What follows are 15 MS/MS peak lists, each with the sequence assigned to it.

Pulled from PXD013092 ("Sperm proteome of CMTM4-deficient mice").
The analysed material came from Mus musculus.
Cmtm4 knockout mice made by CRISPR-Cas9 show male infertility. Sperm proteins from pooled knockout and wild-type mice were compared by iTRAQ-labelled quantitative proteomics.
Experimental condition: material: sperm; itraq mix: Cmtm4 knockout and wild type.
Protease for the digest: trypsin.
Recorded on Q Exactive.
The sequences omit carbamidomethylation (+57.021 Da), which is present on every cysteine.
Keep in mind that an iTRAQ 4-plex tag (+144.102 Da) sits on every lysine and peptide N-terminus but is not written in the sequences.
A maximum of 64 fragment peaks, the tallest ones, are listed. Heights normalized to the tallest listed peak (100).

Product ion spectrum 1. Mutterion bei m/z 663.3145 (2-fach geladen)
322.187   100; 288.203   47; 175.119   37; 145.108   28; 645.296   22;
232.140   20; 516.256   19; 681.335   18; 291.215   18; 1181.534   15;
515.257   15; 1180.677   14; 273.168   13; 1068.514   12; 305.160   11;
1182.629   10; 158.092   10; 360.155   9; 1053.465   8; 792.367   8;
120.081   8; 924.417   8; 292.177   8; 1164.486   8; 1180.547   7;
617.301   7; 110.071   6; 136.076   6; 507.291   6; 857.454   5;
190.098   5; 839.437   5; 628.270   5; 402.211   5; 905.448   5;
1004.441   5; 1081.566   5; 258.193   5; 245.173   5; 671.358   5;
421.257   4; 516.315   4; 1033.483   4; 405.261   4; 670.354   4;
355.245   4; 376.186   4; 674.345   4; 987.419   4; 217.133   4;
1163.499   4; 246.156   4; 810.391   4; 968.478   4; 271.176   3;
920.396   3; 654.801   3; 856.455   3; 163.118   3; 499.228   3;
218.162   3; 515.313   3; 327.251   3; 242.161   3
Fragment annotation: 175.119 y1, 322.187 y2, 681.335 y5, 924.417 y7, 1053.465 y8, 273.168 b1, 402.211 b2, 516.256 b3, 645.296 b4, 1004.441 b7, 158.092 y1-NH3, 305.160 y2-NH3, 792.367 y6-H2O, 499.228 b3-NH3, 628.270 b4-NH3, 987.419 b7-NH3, 245.173 a1, 617.301 a4, 654.801 parent-NH3++, 360.155 internal-PFD, 120.081 imm F, 145.108 whole tag
Best match: QENEPFDFR
Assignment confidence: confident, 99%
Other contenders: none close
Backbone bonds with an ion: 6 of 8
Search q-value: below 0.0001
Organism: Mus musculus

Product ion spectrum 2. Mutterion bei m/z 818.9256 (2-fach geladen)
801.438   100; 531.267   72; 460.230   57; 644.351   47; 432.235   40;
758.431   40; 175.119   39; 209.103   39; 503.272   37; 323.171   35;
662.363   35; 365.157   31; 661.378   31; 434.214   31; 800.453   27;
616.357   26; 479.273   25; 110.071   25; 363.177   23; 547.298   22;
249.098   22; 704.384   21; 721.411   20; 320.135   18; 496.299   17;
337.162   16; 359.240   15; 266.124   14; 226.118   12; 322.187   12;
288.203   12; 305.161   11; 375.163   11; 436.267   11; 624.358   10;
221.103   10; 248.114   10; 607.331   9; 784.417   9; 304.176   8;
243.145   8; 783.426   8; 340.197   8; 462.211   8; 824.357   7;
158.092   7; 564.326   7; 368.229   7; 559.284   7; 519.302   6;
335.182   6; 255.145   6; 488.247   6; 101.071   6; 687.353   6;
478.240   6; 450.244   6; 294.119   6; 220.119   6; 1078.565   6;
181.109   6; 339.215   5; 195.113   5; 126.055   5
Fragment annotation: 175.119 y1, 288.203 y2, 1078.565 y8, 375.163 b2, 488.247 b3, 559.284 b4, 158.092 y1-NH3, 101.071 imm Q
Best match: DDLALFCLQELR
Assignment confidence: probable, 90%
Other contenders: none close
Backbone bonds with an ion: 5 of 11
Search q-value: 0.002
Organism: Mus musculus

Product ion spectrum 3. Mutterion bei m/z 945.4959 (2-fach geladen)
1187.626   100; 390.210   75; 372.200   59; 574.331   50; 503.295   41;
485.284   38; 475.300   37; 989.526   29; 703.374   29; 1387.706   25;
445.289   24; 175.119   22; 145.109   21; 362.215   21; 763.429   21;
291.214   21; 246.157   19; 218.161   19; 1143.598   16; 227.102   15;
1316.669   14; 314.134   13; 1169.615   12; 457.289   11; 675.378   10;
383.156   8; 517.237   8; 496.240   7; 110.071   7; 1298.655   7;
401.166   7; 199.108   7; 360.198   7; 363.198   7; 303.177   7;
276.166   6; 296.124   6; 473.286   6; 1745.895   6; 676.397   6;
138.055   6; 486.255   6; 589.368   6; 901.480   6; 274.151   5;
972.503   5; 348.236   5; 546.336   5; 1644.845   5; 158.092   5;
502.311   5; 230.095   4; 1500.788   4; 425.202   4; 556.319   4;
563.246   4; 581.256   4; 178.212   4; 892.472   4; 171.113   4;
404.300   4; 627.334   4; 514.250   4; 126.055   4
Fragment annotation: 175.119 y1, 276.166 y2, 363.198 y3, 589.368 y5, 676.397 y6, 763.429 y7, 892.472 y8, 989.526 y9, 1187.626 y11, 1316.669 y12, 1387.706 y13, 1500.788 y14, 1644.845 y16, 246.157 b1, 303.177 b2, 390.210 b3, 503.295 b4, 574.331 b5, 703.374 b6, 901.480 b8, 158.092 y1-NH3, 972.503 y9-NH3, 1169.615 y11-H2O, 1298.655 y12-H2O, 372.200 b3-H2O, 485.284 b4-H2O, 556.319 b5-H2O, 218.161 a1, 362.215 a3, 475.300 a4, 546.336 a5, 675.378 a6, 171.113 internal-PT-CO, 199.108 internal-PT, 227.102 internal-EP, 296.124 internal-PES-H2O, 314.134 internal-PES, 401.166 internal-PESS, 425.202 internal-EPTP, 514.250 internal-PESSI, 627.334 internal-PESSIL, 145.109 whole tag
Best match: TGSIAEPTPESSILSTR
Assignment confidence: confident, 99%
Other contenders: none close
Backbone bonds with an ion: 14 of 16
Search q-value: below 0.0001
Organism: Mus musculus

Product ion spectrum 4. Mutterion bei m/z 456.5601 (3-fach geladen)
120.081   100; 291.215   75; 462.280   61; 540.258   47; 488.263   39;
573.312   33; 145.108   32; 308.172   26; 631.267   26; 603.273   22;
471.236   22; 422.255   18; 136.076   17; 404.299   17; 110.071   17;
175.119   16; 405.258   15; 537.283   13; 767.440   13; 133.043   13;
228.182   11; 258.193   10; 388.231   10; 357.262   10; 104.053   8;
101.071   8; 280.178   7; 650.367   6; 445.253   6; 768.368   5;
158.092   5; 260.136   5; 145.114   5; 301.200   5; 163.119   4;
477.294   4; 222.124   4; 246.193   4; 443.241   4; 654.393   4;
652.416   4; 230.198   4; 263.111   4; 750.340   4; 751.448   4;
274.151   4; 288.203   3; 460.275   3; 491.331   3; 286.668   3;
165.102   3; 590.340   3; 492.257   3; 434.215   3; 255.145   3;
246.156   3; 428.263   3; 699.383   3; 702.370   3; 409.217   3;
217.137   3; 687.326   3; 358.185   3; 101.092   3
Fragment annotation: 291.215 y1, 405.258 y2, 462.280 y3, 590.340 y4, 308.172 b1, 471.236 b2, 631.267 b3, 388.231 y2-NH3, 445.253 y3-NH3, 573.312 y4-NH3, 280.178 a1, 443.241 a2, 603.273 a3, 101.071 imm Q, 120.081 imm F, 133.043 imm C(cam), 136.076 imm Y, 145.108 whole tag
Best match: YYCFQGNK
Assignment confidence: confident, 99%
Other contenders: none close
Backbone bonds with an ion: 7 of 7
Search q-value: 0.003

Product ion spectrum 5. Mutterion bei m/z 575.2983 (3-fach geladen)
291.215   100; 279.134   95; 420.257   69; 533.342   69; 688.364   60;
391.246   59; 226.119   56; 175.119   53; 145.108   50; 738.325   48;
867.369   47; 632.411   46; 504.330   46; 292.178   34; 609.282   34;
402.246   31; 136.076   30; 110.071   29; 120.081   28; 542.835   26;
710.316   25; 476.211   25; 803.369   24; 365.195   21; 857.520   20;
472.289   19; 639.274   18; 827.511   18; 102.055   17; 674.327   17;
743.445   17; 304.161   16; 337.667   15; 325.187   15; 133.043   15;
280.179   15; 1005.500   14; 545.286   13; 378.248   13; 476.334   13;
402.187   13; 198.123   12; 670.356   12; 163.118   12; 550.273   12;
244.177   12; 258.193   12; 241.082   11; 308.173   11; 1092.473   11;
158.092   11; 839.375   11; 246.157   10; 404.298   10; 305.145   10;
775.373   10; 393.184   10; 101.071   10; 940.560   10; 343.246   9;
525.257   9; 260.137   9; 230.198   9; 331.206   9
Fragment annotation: 291.215 y1, 420.257 y2, 533.342 y3, 632.411 y4, 857.520 y6, 308.173 b1, 365.195 b2, 609.282 b4, 738.325 b5, 867.369 b6, 1092.473 b8, 402.246 y2-H2O, 743.445 y5-NH3, 545.286 b4-CH4SO, 674.327 b5-CH4SO, 803.369 b6-CH4SO, 280.179 a1, 839.375 a6, 325.187 internal-PQV, 101.071 imm Q, 102.055 imm E, 136.076 imm Y, 145.108 whole tag
Best match: YGPM(ox)EEPQVIEK
Assignment confidence: confident, 99%
Other contenders: none close
Backbone bonds with an ion: 9 of 11
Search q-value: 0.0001
Organism: Mus musculus

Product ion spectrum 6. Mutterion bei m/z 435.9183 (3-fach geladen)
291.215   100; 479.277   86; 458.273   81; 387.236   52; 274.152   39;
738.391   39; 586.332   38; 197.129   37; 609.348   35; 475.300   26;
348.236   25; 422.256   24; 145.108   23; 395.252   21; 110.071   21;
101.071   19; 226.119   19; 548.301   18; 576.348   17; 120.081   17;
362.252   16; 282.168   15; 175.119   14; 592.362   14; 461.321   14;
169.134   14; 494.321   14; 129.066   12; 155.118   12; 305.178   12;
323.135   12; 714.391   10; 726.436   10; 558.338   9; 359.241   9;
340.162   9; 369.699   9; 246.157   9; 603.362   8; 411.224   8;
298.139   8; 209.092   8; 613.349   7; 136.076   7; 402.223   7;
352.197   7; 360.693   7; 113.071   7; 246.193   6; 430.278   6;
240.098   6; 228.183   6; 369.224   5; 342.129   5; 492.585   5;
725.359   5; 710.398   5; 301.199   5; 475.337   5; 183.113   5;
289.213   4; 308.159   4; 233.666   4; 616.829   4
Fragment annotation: 291.215 y1, 422.256 y2, 479.277 y3, 592.362 y4, 274.152 b1, 387.236 b2, 458.273 b3, 586.332 b4, 714.391 b5, 352.197 y5-NH3++, 369.224 b2-H2O, 246.157 a1, 359.241 a2, 430.278 a3, 558.338 a4, 101.071 imm Q, 145.108 whole tag
Best match: EIAQQLGMK
Assignment confidence: confident, 99%
Other contenders: none close
Backbone bonds with an ion: 8 of 8
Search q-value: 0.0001
Organism: Mus musculus

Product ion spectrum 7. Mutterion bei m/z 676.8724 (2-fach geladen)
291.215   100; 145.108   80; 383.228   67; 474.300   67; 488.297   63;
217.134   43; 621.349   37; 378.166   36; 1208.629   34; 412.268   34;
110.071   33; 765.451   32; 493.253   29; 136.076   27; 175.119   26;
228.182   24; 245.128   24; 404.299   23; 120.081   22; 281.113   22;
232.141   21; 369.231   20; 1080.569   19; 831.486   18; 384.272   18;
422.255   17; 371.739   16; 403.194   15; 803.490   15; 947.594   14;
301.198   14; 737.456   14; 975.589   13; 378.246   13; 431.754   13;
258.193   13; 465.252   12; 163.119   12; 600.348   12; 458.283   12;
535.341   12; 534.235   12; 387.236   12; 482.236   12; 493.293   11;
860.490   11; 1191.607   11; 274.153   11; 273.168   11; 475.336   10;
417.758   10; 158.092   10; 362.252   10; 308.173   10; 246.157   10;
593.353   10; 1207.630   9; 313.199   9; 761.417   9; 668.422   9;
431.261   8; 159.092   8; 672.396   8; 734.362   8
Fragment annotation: 175.119 y1, 232.141 y2, 761.417 y7, 860.490 y8, 1080.569 y10, 273.168 b1, 493.253 b3, 158.092 y1-NH3, 136.076 imm Y, 145.108 whole tag
Best match: QGYVLSSIEGR
Assignment confidence: probable, 90%
Other contenders: none close
Backbone bonds with an ion: 5 of 10
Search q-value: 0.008
Organism: Mus musculus

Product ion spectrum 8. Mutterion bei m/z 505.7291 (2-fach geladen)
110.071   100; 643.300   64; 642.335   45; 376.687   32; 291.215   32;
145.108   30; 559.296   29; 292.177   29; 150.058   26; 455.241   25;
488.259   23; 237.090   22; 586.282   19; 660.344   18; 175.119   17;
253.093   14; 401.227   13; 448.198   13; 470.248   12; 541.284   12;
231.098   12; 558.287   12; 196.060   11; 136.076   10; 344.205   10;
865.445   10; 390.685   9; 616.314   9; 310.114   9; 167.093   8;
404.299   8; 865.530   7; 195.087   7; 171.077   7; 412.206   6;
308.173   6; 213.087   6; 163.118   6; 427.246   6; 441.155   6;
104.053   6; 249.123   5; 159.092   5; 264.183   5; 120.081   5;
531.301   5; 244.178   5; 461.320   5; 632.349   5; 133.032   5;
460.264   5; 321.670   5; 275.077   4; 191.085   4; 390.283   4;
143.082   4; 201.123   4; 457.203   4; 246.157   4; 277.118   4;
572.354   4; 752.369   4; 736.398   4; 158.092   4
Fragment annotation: 231.098 y2, 292.177 b1, 455.241 b2, 586.282 b3, 643.300 b4, 390.685 b5++, 448.198 b6++, 213.087 y2-H2O, 264.183 a1, 427.246 a2, 558.287 a3, 310.114 internal-GHD, 441.155 internal-MGHD, 104.053 imm M, 110.071 imm H, 120.081 imm F, 136.076 imm Y, 145.108 whole tag
Best match: FYMGHDP
Assignment confidence: probable, 95%
Other contenders: none close
Backbone bonds with an ion: 6 of 6
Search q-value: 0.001
Organism: Mus musculus

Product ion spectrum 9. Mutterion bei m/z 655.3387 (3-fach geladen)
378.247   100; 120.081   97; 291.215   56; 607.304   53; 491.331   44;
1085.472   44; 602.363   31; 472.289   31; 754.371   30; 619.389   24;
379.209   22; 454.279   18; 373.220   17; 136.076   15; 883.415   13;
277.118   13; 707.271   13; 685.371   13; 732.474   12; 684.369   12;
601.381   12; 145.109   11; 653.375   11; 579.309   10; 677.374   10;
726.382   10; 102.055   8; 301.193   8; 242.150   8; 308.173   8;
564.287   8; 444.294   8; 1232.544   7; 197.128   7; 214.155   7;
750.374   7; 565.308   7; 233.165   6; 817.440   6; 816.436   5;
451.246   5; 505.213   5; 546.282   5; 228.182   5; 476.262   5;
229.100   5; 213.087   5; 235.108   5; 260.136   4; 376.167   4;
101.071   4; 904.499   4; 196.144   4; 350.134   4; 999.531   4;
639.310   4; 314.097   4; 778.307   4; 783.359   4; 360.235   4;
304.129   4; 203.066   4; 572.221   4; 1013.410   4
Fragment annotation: 291.215 y1, 378.247 y2, 491.331 y3, 619.389 y4, 732.474 y5, 308.173 b1, 379.209 b2, 476.262 b3, 607.304 b4, 754.371 b5, 883.415 b6, 1085.472 b8, 1232.544 b9, 360.235 y2-H2O, 601.381 y4-H2O, 602.363 y4-NH3, 301.193 y4-H2O++, 579.309 a4, 726.382 a5, 203.066 internal-SD, 214.155 internal-IQ-CO, 229.100 internal-PM, 242.150 internal-IQ, 277.118 internal-FE, 350.134 internal-SDF, 376.167 internal-PMF, 505.213 internal-PMFE, 707.271 internal-PMFESD, 101.071 imm Q, 102.055 imm E, 120.081 imm F, 136.076 imm Y, 145.109 whole tag
Best match: YAPMFESDFIQISK
Assignment confidence: confident, 99%
Other contenders: none close
Backbone bonds with an ion: 12 of 13
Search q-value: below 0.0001
Organism: Mus musculus

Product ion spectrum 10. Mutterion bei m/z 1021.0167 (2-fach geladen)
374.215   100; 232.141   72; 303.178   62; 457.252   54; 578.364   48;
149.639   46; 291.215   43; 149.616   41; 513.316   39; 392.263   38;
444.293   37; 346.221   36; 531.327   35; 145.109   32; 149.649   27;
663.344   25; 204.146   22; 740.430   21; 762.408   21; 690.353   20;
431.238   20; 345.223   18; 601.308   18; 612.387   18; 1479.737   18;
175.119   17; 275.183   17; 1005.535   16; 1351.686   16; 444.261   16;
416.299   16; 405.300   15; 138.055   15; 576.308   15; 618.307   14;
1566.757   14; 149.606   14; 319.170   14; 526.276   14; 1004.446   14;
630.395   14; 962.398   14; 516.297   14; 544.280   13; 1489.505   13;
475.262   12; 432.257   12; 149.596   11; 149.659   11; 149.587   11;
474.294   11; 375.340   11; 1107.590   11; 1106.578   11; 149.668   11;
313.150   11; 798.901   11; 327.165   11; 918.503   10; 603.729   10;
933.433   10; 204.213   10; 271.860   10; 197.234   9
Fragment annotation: 175.119 y1, 319.170 y3, 432.257 y4, 576.308 y6, 663.344 y7, 762.408 y8, 918.503 y10, 1005.535 y11, 1106.578 y12, 1351.686 y15, 1479.737 y17, 1566.757 y18, 232.141 b1, 303.178 b2, 374.215 b3, 475.262 b4, 690.353 b7, 457.252 b4-H2O, 544.280 b5-H2O, 601.308 b6-H2O, 204.146 a1, 275.183 a2, 346.221 a3, 145.109 whole tag, 1107.590 y12 isotope
Best match: SAATSGAGSTTSGVVSGSLGSR
Assignment confidence: confident, 99%
Other contenders: none close
Backbone bonds with an ion: 15 of 21
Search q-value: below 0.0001
Organism: Mus musculus

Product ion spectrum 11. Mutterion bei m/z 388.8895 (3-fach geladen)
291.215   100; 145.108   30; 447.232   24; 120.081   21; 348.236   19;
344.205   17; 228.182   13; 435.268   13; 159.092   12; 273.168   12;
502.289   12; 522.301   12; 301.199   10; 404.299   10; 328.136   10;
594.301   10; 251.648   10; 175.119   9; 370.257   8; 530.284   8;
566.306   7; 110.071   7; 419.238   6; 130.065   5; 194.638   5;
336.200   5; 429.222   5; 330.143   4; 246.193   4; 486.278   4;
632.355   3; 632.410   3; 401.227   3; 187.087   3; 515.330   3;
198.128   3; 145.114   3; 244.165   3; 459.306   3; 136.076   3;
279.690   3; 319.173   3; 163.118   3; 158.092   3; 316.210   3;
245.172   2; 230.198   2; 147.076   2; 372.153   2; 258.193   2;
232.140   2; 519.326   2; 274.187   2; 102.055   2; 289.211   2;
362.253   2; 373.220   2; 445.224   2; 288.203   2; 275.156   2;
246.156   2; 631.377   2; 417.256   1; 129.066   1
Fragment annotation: 291.215 y1, 348.236 y2, 435.268 y3, 522.301 y4, 273.168 b1, 344.205 b2, 530.284 b3, 274.187 y1-NH3, 417.256 y3-H2O, 245.172 a1, 316.210 a2, 502.289 a3, 159.092 imm W, 145.108 whole tag
Best match: QAWISSGK
Assignment confidence: probable, 90%
Other contenders: none close
Backbone bonds with an ion: 7 of 7
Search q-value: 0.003
Organism: Mus musculus

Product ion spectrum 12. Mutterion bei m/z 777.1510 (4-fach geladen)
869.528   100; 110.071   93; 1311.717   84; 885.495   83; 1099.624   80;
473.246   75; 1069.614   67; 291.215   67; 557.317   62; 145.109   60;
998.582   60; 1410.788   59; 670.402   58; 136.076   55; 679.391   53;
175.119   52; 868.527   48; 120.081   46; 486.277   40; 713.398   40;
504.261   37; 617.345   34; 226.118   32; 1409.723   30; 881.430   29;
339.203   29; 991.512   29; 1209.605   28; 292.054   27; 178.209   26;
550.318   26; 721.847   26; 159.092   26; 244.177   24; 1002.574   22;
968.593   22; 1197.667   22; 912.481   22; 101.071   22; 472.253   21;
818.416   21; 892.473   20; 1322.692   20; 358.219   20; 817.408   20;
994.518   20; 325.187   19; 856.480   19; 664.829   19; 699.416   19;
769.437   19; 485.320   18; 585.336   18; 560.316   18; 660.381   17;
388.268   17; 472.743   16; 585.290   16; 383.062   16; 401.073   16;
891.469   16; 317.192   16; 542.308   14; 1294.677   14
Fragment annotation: 175.119 y1, 1002.574 y8, 1099.624 y9, 550.318 y9++, 504.261 b3, 617.345 b4, 664.829 b10++, 721.847 b11++, 817.408 b6-H2O, 325.187 internal-PVQ, 358.219 internal-LML, 101.071 imm Q, 110.071 imm H, 136.076 imm Y, 145.109 whole tag, 818.416 b6-H2O isotope
Best match: DLMLMSHLQDNIQHADPPVQILYNR
Assignment confidence: probable, 90%
Other contenders: none close
Backbone bonds with an ion: 7 of 24
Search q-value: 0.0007
Organism: Mus musculus

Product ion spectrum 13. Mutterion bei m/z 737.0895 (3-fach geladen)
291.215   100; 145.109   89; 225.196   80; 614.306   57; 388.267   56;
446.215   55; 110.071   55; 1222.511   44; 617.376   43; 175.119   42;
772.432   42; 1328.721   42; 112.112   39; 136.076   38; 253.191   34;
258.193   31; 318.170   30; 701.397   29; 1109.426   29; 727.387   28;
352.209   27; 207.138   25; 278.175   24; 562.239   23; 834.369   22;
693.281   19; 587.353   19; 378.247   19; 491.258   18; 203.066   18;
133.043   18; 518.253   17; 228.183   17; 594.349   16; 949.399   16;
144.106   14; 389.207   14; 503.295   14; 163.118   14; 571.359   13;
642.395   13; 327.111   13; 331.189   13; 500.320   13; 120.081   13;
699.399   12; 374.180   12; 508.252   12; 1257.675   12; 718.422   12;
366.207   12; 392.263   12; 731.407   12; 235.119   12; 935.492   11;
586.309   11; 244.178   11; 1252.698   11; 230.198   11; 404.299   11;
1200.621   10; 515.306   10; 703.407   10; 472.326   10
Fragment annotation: 175.119 y1, 503.295 y4, 703.407 y6, 352.209 y6++, 1252.698 y11, 594.349 b4, 731.407 b5, 366.207 b5++, 110.071 imm H, 145.109 whole tag
Best match: AIHQHLLPPVQQSLNTLR
Assignment confidence: probable, 90%
Other contenders: none close
Backbone bonds with an ion: 6 of 17
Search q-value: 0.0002
Organism: Mus musculus

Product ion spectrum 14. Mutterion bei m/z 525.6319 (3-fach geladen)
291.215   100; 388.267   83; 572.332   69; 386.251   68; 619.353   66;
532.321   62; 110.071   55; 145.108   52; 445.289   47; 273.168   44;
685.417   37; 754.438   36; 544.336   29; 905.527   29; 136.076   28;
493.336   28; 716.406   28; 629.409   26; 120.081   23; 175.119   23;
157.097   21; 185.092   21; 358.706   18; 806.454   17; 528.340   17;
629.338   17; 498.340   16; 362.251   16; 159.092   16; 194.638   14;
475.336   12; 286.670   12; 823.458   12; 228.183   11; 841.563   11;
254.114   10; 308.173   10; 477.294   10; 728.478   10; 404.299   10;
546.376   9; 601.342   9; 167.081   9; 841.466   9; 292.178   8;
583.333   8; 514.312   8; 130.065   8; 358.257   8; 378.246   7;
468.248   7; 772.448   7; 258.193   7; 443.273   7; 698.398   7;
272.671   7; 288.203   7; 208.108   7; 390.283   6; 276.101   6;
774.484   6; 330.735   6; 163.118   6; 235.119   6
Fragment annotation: 291.215 y1, 388.267 y2, 194.638 y2++, 445.289 y3, 532.321 y4, 619.353 y5, 716.406 y6, 358.706 y6++, 273.168 b1, 386.251 b2, 572.332 b3, 685.417 b4, 772.448 b5, 514.312 y4-H2O, 601.342 y5-H2O, 698.398 y6-H2O, 754.438 b5-H2O, 841.466 b6-H2O, 358.257 a2, 544.336 a3, 157.097 internal-SP-CO, 167.081 internal-SP-H2O, 185.092 internal-SP, 159.092 imm W, 145.108 whole tag
Best match: QIWLSSPSSGPK
Assignment confidence: confident, 99%
Other contenders: none close
Backbone bonds with an ion: 11 of 11
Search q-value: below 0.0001
Organism: Mus musculus

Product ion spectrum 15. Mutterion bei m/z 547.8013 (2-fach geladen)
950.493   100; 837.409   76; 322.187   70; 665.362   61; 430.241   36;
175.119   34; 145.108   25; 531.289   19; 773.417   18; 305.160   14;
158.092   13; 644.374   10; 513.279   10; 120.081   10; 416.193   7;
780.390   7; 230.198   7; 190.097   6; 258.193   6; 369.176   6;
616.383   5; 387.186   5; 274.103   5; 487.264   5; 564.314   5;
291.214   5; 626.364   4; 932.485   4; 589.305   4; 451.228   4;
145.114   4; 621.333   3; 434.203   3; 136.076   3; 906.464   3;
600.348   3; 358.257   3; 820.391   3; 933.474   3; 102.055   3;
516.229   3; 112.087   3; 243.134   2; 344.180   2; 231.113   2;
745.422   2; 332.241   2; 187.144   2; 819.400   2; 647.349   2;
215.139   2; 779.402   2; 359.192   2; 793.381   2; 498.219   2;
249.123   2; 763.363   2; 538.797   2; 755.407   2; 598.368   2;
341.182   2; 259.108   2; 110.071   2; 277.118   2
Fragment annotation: 175.119 y1, 322.187 y2, 451.228 y3, 564.314 y4, 665.362 y5, 780.390 y6, 837.409 y7, 258.193 b1, 430.241 b3, 531.289 b4, 644.374 b5, 773.417 b6, 158.092 y1-NH3, 305.160 y2-NH3, 434.203 y3-NH3, 647.349 y5-H2O, 763.363 y6-NH3, 819.400 y7-H2O, 820.391 y7-NH3, 513.279 b4-H2O, 626.364 b5-H2O, 755.407 b6-H2O, 230.198 a1, 616.383 a5, 745.422 a6, 538.797 parent-H2O++, 187.144 internal-TI-CO, 215.139 internal-TI, 243.134 internal-IE, 249.123 internal-EF-CO, 259.108 internal-EF-H2O, 274.103 internal-GDT, 277.118 internal-EF, 344.180 internal-TIE, 387.186 internal-GDTI, 102.055 imm E, 112.087 imm R-NH3, 120.081 imm F, 145.108 whole tag
Best match: IGDTIEFR
Assignment confidence: confident, 99%
Other contenders: none close
Backbone bonds with an ion: 7 of 7
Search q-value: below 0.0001
Organism: Mus musculus